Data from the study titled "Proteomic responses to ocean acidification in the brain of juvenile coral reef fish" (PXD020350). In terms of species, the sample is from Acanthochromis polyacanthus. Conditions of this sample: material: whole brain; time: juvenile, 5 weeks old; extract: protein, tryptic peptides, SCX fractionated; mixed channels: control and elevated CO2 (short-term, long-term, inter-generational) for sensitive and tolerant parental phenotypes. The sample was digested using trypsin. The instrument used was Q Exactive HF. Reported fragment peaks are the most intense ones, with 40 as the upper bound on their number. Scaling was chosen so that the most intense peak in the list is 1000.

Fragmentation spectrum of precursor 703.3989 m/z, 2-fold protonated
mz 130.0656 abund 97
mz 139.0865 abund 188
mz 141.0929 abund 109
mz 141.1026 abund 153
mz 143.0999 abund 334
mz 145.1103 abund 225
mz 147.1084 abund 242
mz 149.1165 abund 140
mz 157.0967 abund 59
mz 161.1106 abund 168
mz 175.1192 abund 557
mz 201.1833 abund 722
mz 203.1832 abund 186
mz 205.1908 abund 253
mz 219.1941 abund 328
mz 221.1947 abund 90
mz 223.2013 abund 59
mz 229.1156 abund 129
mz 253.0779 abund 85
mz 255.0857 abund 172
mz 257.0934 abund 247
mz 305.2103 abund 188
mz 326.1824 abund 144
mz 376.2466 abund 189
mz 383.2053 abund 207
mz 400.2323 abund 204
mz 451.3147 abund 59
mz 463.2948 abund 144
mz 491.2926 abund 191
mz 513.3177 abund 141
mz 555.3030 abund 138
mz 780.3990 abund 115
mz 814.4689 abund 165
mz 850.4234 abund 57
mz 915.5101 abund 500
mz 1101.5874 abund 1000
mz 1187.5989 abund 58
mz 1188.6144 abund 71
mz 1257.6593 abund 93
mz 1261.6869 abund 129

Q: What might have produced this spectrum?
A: [+304.2054]-WTGMIIGPAR
Estimated confidence: almost certain, 99%

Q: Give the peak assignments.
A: y1 (175.12), y9 (915.51), y4-NH3 (383.21), y4 (400.23), b1 (491.29), y8 (814.47), y3-NH3 (326.18), a1 (463.29), y5 (513.32), b4 (780.40)

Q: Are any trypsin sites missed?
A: Zero.

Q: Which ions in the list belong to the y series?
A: y1, y4, y5, y8 and y9.